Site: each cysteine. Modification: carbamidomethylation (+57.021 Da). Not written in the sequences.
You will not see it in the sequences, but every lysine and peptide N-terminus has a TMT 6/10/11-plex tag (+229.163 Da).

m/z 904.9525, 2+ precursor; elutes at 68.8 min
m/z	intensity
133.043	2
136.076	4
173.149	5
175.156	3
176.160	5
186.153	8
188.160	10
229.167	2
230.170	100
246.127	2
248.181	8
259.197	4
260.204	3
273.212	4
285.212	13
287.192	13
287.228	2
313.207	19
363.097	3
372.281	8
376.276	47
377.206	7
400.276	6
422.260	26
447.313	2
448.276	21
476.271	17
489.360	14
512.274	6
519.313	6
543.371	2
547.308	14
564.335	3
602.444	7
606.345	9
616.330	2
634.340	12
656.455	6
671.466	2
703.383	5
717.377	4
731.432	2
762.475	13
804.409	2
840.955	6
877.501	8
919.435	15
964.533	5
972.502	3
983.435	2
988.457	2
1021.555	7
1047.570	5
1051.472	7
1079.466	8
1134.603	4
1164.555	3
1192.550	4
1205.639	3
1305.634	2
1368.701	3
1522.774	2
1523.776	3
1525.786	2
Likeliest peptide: M(+15.99)YASM(+15.99)SDCLIK - secure
Modifications: oxidation on M1 and oxidation on M5
Elemental formula: C71[13C]8H131N15[15N]2O24S3
Monoisotopic mass: 1807.8924 Da
Intensity explained: 50%
Cleavages seen: 7 of 10
Species: Mus musculus
Neutral mass: 1807.890 Da
Residues whose order the peaks leave open: Y2-M5
Peak identities:
imm(C(cam)) 133.043
imm(Y) 136.076
cleaved tag 230.170
int SDC 363.097
y(1) 376.276
b(1) 377.206
b(2)-CH4SO 476.271
y(2) 489.360
a(2) 512.274
b(3)-CH4SO 547.308
y(3) 602.444
b(4)-CH4SO 634.340
y(4) 762.475
y(5) 877.501
y(6) 964.533
b(7)-CH4SO 983.435
y(7)-CH4SO 1047.570
y(8)-CH4SO 1134.603
y(9)-CH4SO 1205.639
y(10)-CH4SO 1368.701

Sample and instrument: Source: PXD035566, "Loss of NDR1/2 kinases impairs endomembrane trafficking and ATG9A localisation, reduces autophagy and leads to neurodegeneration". The material is from Mus musculus. The study asks how loss of the kinases NDR1 and NDR2 in neurons affects brain proteostasis, endocytosis and autophagy. Hippocampi from five neuron-specific Ndr1/2 double knockout mice and five control littermates at postnatal day 20 were TMT 10-plex labelled and analysed for total proteome and phosphoproteome. Only two runs are deposited: one high-pH fraction of the total proteome acquired with two fragmentation methods. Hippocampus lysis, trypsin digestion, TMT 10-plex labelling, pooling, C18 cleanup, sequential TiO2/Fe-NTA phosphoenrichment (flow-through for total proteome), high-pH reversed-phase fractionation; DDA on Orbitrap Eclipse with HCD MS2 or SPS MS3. Recorded for this sample: strain: C57BL/6J background; material: hippocampus; time: postnatal day 20; extract: total proteome (phospho-enrichment flow-through), high-pH reversed-phase fraction; tmt mix: 5 control and 5 Ndr1/2 double knockout hippocampi; fraction: high-pH fraction 4. Proteins were digested with trypsin. The instrument was Orbitrap Eclipse, and the fragmentation method was HCD.